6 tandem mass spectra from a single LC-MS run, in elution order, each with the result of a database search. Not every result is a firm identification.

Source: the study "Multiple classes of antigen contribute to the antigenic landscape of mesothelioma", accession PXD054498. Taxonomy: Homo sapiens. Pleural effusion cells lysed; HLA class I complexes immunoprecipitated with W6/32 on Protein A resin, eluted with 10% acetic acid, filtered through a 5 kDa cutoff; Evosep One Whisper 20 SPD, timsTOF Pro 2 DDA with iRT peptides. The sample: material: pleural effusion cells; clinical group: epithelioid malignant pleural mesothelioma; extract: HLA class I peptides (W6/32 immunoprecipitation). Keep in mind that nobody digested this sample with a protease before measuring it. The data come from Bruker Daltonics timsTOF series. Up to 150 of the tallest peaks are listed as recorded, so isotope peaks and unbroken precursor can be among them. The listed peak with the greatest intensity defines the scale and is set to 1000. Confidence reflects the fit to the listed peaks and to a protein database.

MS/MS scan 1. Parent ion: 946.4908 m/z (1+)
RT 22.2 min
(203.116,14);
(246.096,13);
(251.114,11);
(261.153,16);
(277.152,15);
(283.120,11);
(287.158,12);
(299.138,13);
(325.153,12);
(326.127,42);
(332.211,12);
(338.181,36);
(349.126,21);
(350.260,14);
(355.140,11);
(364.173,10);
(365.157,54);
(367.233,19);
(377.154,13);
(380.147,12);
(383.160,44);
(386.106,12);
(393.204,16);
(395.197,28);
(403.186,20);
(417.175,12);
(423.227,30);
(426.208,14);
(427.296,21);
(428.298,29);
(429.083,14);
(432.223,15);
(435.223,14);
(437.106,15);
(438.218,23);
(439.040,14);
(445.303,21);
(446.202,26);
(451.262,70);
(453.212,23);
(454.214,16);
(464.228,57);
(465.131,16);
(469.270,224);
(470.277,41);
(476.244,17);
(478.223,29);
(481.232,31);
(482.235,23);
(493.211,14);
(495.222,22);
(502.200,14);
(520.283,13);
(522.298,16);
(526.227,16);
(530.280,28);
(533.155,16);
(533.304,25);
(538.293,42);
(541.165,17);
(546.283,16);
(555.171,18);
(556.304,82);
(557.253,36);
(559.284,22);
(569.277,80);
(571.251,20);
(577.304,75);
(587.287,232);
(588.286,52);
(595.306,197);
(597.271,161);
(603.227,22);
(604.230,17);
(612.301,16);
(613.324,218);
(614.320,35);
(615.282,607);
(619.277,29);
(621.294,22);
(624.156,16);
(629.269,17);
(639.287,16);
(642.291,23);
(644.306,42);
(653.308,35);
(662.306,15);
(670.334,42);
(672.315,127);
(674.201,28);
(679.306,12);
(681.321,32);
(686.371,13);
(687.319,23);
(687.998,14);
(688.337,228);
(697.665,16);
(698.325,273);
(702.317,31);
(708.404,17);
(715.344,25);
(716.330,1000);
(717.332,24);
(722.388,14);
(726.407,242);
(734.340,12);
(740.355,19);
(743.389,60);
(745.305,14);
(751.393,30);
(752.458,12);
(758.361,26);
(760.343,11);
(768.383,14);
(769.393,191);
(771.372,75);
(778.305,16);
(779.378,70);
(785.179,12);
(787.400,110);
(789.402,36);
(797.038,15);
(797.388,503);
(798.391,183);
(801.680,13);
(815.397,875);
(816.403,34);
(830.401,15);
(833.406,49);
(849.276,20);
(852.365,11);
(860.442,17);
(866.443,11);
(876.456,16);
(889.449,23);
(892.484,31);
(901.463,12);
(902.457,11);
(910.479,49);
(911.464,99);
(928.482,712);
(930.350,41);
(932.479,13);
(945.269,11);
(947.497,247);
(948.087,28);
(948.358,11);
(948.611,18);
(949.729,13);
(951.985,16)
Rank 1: GYIGSHTVL - 0.99
Modifications: none
Share of listed intensity explained: 64%
Cleavages seen: 7 of 8
Peak annotations: {"332.211": "y3+", "469.270": "y4+", "556.304": "y5+", "613.324": "y6+", "726.407": "y7+", "478.223": "b5+", "615.282": "b6+", "716.330": "b7+", "815.397": "b8+", "451.262": "y4-H2O+", "538.293": "y5-H2O+", "708.404": "y7-H2O+", "597.271": "b6-H2O+", "698.325": "b7-H2O+", "797.388": "b8-H2O+", "587.287": "a6+", "688.337": "a7+", "787.400": "a8+", "928.482": "p-H2O+", "277.152": "int YI", "338.181": "int HTV", "383.160": "int GSHT", "395.197": "int IGSH", "470.277": "y4+ isotope", "588.286": "a6+ isotope", "614.320": "y6+ isotope", "717.332": "b7+ isotope", "798.391": "b8-H2O+ isotope", "816.403": "b8+ isotope"}

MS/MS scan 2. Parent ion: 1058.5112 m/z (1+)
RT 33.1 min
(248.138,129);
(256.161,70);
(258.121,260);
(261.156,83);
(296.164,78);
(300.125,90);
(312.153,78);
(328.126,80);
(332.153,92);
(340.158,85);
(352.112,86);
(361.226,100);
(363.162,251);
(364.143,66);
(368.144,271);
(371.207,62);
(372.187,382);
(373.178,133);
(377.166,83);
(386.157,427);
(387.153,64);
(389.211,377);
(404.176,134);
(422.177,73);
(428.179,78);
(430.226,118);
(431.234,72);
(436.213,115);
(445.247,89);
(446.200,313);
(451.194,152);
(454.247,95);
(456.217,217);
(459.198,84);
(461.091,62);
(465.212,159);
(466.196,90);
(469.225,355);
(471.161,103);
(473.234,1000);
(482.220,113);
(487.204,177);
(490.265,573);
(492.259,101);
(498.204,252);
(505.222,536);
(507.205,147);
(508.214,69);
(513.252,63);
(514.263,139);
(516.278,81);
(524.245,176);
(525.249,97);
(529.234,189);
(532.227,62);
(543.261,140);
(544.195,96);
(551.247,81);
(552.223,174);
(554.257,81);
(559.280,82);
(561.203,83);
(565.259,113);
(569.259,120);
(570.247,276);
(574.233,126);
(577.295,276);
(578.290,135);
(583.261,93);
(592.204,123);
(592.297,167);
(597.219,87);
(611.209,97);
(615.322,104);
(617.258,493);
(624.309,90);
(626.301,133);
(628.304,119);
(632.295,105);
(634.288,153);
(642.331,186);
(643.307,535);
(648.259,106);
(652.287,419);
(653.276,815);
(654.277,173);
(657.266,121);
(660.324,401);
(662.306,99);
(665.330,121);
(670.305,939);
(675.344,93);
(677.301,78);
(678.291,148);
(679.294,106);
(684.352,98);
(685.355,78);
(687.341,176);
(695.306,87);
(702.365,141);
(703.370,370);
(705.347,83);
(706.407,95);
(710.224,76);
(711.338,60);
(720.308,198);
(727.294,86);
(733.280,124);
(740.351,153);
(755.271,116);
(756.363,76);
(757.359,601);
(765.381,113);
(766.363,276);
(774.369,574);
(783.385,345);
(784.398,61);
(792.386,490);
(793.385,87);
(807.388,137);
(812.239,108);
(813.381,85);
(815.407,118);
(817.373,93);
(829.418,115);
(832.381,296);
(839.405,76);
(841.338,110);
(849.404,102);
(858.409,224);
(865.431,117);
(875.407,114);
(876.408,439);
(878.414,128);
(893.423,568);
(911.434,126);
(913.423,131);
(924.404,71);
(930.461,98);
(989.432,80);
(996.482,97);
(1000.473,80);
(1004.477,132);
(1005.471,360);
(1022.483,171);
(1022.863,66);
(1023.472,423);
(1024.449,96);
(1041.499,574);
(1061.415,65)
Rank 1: QFITSTNTF - 0.99
Modifications: none
Share of listed intensity explained: 39%
Cleavages seen: 7 of 8
Peak annotations: {"482.220": "y4+", "569.259": "y5+", "670.305": "y6+", "783.385": "y7+", "930.461": "y8+", "389.211": "b3+", "490.265": "b4+", "577.295": "b5+", "792.386": "b7+", "893.423": "b8+", "363.162": "y3-H2O+", "465.212": "y4-NH3+", "551.247": "y5-H2O+", "552.223": "y5-NH3+", "652.287": "y6-H2O+", "653.276": "y6-NH3+", "765.381": "y7-H2O+", "766.363": "y7-NH3+", "913.423": "y8-NH3+", "473.234": "b4-NH3+", "559.280": "b5-H2O+", "660.324": "b6-H2O+", "774.369": "b7-H2O+", "875.407": "b8-H2O+", "876.408": "b8-NH3+", "248.138": "a2+", "361.226": "a3+", "865.431": "a8+", "1041.499": "p-NH3+", "261.156": "int FI", "404.176": "int TSTN", "578.290": "b5+ isotope", "654.277": "y6-NH3+ isotope", "784.398": "y7+ isotope", "793.385": "b7+ isotope"}

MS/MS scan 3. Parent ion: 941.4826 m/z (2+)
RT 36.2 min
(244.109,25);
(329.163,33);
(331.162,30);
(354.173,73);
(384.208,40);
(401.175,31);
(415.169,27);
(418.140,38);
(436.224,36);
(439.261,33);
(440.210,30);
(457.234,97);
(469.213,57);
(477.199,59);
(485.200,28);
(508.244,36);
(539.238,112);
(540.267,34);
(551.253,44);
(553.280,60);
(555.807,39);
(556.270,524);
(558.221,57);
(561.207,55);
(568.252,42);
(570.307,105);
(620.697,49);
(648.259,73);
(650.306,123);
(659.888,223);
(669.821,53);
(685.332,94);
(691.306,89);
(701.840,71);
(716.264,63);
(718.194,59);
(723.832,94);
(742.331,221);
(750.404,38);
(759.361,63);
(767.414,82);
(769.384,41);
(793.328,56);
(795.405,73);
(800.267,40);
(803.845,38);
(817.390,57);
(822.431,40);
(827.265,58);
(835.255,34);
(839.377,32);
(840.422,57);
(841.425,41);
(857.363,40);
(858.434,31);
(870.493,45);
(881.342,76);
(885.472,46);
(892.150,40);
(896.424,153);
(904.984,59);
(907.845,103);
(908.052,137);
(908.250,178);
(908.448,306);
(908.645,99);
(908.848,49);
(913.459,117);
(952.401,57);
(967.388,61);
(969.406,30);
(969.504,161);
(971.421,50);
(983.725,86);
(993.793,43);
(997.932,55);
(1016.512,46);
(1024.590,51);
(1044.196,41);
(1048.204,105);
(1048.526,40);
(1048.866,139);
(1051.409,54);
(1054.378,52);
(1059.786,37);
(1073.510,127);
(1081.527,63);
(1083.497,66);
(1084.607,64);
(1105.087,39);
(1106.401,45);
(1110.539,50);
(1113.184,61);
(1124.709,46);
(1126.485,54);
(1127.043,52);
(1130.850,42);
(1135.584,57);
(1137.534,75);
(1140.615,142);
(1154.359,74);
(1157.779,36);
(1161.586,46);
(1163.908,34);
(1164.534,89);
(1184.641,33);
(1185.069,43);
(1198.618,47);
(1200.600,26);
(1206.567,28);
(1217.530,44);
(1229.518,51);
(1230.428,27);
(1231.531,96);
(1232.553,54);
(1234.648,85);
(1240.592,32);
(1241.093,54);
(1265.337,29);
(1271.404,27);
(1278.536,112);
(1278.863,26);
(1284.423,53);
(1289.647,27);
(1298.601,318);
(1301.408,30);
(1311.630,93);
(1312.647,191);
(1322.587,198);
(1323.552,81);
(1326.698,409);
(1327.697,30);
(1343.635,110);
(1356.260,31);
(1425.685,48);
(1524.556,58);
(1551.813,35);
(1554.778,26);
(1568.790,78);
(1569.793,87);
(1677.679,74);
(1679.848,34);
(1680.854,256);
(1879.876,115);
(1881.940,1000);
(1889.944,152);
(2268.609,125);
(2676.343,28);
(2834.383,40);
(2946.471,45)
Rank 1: TLNQIDEVKVWPQQPS - 0.90
Modifications: none
Share of listed intensity explained: 31%
Cleavages seen: 8 of 15
Peak annotations: {"331.162": "y3+", "556.270": "y5+", "742.331": "y6+", "969.504": "y8+", "1312.647": "y11+", "1425.685": "y12+", "457.234": "b4+", "570.307": "b5+", "685.332": "b6+", "913.459": "b8+", "1140.615": "b10+", "1326.698": "b11+", "1551.813": "b13+", "1679.848": "b14+", "840.422": "b14++", "539.238": "y5-NH3+", "440.210": "b4-NH3+", "553.280": "b5-NH3+", "896.424": "b8-NH3+", "767.414": "b13-H2O++", "1881.940": "p+", "354.173": "int PQQ", "1327.697": "b11+ isotope"}

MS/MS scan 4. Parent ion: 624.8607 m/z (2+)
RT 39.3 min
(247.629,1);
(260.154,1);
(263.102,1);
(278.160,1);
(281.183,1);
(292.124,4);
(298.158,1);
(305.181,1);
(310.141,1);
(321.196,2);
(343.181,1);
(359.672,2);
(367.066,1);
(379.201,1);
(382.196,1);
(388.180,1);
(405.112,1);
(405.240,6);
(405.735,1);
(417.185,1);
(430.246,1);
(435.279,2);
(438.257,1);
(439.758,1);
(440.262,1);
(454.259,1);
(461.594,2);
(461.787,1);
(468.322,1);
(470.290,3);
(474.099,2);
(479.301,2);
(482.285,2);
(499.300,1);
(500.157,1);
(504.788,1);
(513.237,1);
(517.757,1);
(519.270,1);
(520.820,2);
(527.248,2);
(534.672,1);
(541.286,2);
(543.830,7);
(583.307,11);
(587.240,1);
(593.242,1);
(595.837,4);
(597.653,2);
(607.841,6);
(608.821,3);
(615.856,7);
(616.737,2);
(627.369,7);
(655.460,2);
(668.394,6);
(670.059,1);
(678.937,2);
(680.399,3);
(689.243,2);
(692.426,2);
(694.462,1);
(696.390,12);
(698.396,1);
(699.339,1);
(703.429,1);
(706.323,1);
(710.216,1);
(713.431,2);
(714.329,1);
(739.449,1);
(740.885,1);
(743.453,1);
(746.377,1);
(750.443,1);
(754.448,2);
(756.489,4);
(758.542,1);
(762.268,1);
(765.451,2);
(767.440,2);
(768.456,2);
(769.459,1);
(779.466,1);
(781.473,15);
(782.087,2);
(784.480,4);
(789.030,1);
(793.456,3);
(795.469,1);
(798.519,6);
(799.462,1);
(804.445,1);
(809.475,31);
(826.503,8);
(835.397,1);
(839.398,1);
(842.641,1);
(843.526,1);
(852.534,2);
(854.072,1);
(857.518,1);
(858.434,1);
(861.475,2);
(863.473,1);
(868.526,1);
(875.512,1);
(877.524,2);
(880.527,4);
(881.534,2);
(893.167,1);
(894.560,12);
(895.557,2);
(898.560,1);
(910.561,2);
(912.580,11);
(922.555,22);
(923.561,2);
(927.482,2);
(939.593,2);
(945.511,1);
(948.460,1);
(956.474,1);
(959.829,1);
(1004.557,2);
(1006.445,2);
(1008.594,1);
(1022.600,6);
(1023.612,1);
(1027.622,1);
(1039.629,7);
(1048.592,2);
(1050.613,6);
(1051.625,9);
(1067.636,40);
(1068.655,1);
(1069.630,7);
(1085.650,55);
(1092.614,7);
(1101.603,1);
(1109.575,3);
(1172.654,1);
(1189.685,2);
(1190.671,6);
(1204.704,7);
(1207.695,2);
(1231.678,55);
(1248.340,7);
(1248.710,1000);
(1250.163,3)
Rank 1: RWRTILLQY - 0.60
Peak annotations: {"310.141": "y2+", "750.443": "y6+", "1092.614": "y8+", "343.181": "b2+", "499.300": "b3+", "713.431": "b5+", "826.503": "b6+", "939.593": "b7+", "470.290": "b7++", "1067.636": "b8+", "292.124": "y2-H2O+", "519.270": "y4-NH3+", "583.307": "b4-NH3+", "696.390": "b5-NH3+", "809.475": "b6-NH3+", "405.240": "b6-NH3++", "922.555": "b7-NH3+", "461.787": "b7-NH3++", "1050.613": "b8-NH3+", "798.519": "a6+", "615.856": "p-H2O++", "1248.710": "p+", "405.735": "b6-NH3++ isotope", "923.561": "b7-NH3+ isotope", "1068.655": "b8+ isotope"}

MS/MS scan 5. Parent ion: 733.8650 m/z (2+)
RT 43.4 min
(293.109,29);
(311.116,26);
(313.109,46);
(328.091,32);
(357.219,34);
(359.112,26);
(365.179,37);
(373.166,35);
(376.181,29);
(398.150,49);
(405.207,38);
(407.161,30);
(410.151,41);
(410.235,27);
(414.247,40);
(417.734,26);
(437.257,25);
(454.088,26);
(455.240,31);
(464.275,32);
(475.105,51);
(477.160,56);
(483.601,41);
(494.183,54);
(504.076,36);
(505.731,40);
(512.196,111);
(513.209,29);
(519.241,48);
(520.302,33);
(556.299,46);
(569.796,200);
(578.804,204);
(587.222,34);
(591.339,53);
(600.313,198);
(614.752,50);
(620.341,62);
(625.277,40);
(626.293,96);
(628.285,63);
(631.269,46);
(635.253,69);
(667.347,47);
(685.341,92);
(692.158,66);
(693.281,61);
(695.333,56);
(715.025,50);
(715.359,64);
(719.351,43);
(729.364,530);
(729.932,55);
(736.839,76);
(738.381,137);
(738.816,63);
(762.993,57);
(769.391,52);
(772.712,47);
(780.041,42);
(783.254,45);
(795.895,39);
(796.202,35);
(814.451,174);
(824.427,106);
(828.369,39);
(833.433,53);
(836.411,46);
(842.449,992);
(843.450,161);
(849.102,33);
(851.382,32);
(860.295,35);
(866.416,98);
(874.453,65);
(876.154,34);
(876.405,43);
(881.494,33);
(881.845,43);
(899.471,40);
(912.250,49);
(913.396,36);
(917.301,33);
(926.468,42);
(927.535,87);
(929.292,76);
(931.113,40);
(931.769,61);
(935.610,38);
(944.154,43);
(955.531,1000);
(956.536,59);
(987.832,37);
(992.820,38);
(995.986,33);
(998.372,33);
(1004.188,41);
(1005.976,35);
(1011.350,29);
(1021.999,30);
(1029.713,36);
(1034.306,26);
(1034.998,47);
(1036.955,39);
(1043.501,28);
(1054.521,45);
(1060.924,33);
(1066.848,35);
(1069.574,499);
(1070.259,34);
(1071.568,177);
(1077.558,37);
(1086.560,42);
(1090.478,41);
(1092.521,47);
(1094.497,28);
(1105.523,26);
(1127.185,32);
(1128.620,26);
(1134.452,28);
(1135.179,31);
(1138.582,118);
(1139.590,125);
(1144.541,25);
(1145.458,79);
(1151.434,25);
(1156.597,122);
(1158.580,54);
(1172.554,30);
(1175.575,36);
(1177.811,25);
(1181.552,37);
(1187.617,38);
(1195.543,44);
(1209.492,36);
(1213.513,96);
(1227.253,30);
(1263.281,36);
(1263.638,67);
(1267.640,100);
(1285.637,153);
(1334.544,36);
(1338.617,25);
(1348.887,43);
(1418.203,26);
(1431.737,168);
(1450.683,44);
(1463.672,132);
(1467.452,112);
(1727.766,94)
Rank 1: RVSAWELINSEY - 0.99
Modifications: none
Share of listed intensity explained: 48%
Cleavages seen: 8 of 11
Peak annotations: {"311.116": "y2+", "398.150": "y3+", "512.196": "y4+", "625.277": "y5+", "738.381": "y6+", "414.247": "b4+", "600.313": "b5+", "729.364": "b6+", "365.179": "b6++", "842.449": "b7+", "955.531": "b8+", "1069.574": "b9+", "1156.597": "b10+", "578.804": "b10++", "1285.637": "b11+", "293.109": "y2-H2O+", "494.183": "y4-H2O+", "824.427": "b7-H2O+", "1138.582": "b10-H2O+", "1139.590": "b10-NH3+", "569.796": "b10-H2O++", "1267.640": "b11-H2O+", "814.451": "a7+", "927.535": "a8+", "1128.620": "a10+", "843.450": "b7+ isotope", "956.536": "b8+ isotope"}

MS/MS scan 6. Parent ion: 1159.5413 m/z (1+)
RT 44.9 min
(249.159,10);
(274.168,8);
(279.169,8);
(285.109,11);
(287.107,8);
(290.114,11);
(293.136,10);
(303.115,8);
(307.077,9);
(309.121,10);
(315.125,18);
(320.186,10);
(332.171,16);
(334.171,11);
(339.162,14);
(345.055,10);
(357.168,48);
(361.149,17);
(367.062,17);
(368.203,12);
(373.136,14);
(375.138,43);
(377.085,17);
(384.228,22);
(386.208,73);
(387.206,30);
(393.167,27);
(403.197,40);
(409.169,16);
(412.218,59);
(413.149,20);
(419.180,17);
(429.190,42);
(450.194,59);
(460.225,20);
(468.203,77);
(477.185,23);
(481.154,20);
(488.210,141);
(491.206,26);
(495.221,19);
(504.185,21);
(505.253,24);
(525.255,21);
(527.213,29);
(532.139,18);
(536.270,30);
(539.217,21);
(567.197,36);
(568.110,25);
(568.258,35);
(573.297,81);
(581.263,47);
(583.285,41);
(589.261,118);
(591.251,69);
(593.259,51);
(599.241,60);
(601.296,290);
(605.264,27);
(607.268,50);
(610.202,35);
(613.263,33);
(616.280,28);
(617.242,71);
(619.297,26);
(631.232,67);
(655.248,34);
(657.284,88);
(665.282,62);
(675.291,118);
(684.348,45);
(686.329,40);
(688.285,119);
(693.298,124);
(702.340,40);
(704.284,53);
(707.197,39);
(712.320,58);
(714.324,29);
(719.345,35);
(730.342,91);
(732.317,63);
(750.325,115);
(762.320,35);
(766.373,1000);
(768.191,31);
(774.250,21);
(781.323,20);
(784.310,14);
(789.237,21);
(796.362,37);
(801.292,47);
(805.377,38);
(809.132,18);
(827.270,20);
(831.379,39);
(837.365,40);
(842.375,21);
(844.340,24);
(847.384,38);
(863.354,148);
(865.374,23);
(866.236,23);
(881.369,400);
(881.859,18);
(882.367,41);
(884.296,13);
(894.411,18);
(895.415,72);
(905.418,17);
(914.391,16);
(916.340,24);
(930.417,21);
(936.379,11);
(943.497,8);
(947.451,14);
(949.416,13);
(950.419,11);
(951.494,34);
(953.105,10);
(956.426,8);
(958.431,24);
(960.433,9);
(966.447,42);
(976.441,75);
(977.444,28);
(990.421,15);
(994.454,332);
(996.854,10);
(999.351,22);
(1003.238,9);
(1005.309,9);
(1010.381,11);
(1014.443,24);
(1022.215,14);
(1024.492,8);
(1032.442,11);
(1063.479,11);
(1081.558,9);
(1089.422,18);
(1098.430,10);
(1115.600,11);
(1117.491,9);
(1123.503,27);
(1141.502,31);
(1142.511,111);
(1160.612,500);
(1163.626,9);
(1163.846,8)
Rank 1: TYEPTTGMIF - 0.90
Modifications: none
Share of listed intensity explained: 45%
Cleavages seen: 8 of 9
Peak annotations: {"279.169": "y2+", "568.258": "y5+", "766.373": "y7+", "895.415": "y8+", "491.206": "b4+", "693.298": "b6+", "750.325": "b7+", "881.369": "b8+", "994.454": "b9+", "675.291": "b6-H2O+", "732.317": "b7-H2O+", "863.354": "b8-H2O+", "976.441": "b9-H2O+", "966.447": "a9+", "1141.502": "p-H2O+", "1142.511": "p-NH3+", "290.114": "int TGM", "357.168": "int PTTG", "403.197": "int TGMI", "429.190": "int EPTT", "488.210": "int PTTGM", "601.296": "int PTTGMI", "882.367": "b8+ isotope", "977.444": "b9-H2O+ isotope"}